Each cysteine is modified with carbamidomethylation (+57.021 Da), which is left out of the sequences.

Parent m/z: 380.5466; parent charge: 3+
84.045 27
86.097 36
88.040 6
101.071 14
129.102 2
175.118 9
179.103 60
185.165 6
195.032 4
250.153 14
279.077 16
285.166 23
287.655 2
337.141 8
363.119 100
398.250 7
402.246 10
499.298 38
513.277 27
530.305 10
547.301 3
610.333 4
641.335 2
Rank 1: RQLDQPNIR [0.99]
Theoretical neutral mass: 1138.6207 Da
Error: -2.4 ppm
Backbone bonds with an ion: 6 of 8
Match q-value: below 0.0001
Source protein: Agmatine deiminase (aguA, Q88R68)
Measured neutral mass: 1138.618 Da
Matched peaks:
m/z 499.298: y4
m/z 86.097: L/I immonium
m/z 513.277: b4
m/z 84.045: Q-NH3 immonium
m/z 285.166: b2
m/z 101.071: Q immonium
m/z 250.153: y4(2+)
m/z 402.246: y3
m/z 175.118: y1
m/z 398.250: b3
m/z 88.040: D immonium
m/z 610.333: y5-NH3
m/z 641.335: b5

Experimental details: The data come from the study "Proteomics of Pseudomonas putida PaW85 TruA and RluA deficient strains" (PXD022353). Taxon: Pseudomonas putida KT2440. Recorded for this sample: strain: PaW85 (KT2440 isogenic); material: whole cells; genotype: rluA deletion; medium: M9 glucose + casamino acids; time: mid-log phase. The enzyme used for digestion was trypsin. Measurements were performed with LTQ Orbitrap XL as the instrument.